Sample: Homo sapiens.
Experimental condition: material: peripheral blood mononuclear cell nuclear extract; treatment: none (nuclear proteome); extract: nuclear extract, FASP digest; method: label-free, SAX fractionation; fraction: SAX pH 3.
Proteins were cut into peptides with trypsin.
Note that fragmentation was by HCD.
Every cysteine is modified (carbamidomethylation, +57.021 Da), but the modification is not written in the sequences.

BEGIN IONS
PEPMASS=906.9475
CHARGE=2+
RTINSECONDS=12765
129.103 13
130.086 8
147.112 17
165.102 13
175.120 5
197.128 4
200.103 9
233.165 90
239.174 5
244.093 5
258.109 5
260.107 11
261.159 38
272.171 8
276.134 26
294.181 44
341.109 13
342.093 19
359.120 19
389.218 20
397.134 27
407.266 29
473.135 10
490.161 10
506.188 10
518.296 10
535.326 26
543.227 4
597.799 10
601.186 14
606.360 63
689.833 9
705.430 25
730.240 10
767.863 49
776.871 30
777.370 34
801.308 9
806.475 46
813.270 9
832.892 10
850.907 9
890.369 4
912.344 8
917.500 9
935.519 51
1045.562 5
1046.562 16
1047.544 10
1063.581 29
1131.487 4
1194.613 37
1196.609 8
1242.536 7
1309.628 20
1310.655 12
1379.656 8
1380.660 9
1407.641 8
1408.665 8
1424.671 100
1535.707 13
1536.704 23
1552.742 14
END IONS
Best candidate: IFQN(deam)DMQETVAQLFK
Probability: 99%
Elemental formula: C81H125N19O26S
Calculated monoisotopic mass: 1811.8764 Da
Precursor error: +2.2 ppm
Protein match: Multimerin-1 (MMRN1, Q13201)
Protein positions: 397-411
Observed mass: 1811.880 Da
Order not fixed by the main ion series: I1-F2
Interpreted peaks:
* 147.112 = y1 +K
* 294.181 = y2 +F
* 407.266 = y3 +L
* 535.326 = y4 +Q
* 606.360 = y5 +A
* 705.430 = y6 +V
* 806.475 = y7 +T
* 935.519 = y8 +E
* 1063.581 = y9 +Q
* 1194.613 = y10 +M
* 1309.628 = y11 +D
* 1424.671 = y12 +N(deam)
* 1552.742 = y13 +Q
* 776.871 = y13²⁺
* 261.159 = b2 +IF
* 389.218 = b3 +Q
* 129.103 = y1-H2O
* 130.086 = y1-NH3
* 518.296 = y4-NH3
* 917.500 = y8-H2O
* 1045.562 = y9-H2O
* 1046.562 = y9-NH3
* 1407.641 = y12-NH3
* 1535.707 = y13-NH3
* 767.863 = y13-H2O²⁺
* 233.165 = a2
* 200.103 = int. AQ
* 244.093 = int. QN(deam)
* 258.109 = int. QE
* 260.107 = int. MQ
* 276.134 = int. FQ
* 359.120 = int. QN(deam)D
* 490.161 = int. QN(deam)DM
* 506.188 = int. FQN(deam)D
* 777.370 = y13²⁺ 13C
* 1536.704 = y13-NH3 13C